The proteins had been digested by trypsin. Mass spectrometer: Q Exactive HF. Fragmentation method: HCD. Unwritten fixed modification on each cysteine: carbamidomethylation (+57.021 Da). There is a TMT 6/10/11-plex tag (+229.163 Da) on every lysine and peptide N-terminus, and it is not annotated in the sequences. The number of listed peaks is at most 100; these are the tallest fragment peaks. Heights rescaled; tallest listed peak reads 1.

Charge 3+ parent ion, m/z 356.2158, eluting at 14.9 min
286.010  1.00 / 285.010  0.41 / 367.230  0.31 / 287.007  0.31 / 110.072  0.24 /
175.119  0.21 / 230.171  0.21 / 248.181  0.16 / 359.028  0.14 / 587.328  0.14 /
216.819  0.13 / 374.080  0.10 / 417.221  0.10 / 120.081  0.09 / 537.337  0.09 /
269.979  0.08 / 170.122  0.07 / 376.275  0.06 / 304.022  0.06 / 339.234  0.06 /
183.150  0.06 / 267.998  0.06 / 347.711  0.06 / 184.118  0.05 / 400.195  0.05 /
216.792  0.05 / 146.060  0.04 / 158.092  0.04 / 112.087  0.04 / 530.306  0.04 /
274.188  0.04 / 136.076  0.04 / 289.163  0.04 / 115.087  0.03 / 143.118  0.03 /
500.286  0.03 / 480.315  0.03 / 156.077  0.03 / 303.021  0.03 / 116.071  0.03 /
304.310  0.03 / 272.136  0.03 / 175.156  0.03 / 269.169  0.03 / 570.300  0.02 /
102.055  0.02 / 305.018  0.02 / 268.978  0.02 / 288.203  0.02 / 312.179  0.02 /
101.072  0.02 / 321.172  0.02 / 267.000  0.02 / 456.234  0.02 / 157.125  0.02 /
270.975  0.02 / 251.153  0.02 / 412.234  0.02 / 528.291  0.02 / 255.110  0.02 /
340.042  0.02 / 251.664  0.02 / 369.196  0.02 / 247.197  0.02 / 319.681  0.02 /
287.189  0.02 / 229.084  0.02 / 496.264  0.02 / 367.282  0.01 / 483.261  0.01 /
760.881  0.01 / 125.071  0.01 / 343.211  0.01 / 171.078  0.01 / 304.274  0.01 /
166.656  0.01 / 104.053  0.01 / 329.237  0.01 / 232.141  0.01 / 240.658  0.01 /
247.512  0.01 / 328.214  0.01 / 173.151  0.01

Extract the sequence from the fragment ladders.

For precursor m/z 356.2158 and charge 3+: neutral mass 1065.626 Da.

Take water plus a proton (19.018) as the start and read the y series from the C-terminus:
y1 175.119: +156.101 = R
y2 289.163: +114.044 = N
y3 417.221: +128.058 = Q
y4 530.306: +113.085 = L/I
y5 587.328: +57.022 = G
What remains between the final y ion and the whole peptide (MH+)? 479.30 = a mass that would fit H + L/I, after taking off the terminal +229.16

b ladder, starting at 1.007 for a proton, read from the N-terminus:
b1 367.230: +366.223 = H with the terminal +229.16
b2 480.315: +113.085 = L/I
b3 537.337: +57.022 = G

The match is HLGLQNR (calculated mass 1065.625 Da). The mass differences alone cannot distinguish L from I.

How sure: confident
Labelled peaks: 175.119 -> y1; 289.163 -> y2; 417.221 -> y3; 530.306 -> y4; 587.328 -> y5; 367.230 -> b1; 184.118 -> b1^2; 480.315 -> b2; 240.658 -> b2^2; 537.337 -> b3; 269.169 -> b3^2; 158.092 -> y1-NH3; 272.136 -> y2-NH3; 400.195 -> y3-NH3; 570.300 -> y5-NH3; 339.234 -> a1; 101.072 -> imm Q; 110.072 -> imm H; 112.087 -> imm R-NH3; 230.171 -> cleaved tag